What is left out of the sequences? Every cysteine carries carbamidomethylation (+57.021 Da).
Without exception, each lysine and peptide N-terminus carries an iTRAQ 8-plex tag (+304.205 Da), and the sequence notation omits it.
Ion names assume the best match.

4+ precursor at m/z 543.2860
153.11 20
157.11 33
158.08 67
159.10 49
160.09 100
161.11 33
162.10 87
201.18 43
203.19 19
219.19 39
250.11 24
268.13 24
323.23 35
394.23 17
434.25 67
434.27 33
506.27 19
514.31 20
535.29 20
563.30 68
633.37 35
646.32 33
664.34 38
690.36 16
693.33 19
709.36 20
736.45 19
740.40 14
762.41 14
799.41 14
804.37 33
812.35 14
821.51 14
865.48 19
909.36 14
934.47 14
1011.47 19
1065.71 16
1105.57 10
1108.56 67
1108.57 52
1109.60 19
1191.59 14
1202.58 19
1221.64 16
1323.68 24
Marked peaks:
- y1-H2O, 157.11
- b1, 434.25
- y5^2+, 506.27
- b2, 563.30
- b3, 664.34
- y6, 1108.57
- y7, 1221.64
Interpretation: EETPSTLPCDKER - 99%
Modified residues: only the fixed ones
Chemical formula: C77[13C]14H152N24[15N]2O32S
Monoisotopic mass: 2169.1197 Da
Mass error: -2.2 ppm
Bond coverage: 6 of 12
Protein's organism: Felis catus

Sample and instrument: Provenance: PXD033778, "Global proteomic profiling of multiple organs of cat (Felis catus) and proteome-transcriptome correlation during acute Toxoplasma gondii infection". Source organism: Felis catus. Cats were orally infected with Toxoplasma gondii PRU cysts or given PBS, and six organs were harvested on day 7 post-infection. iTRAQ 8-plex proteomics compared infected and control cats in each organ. Conditions of this sample: time: 7 days post-infection. Proteins were cut into peptides with trypsin. Measured on TripleTOF 5600.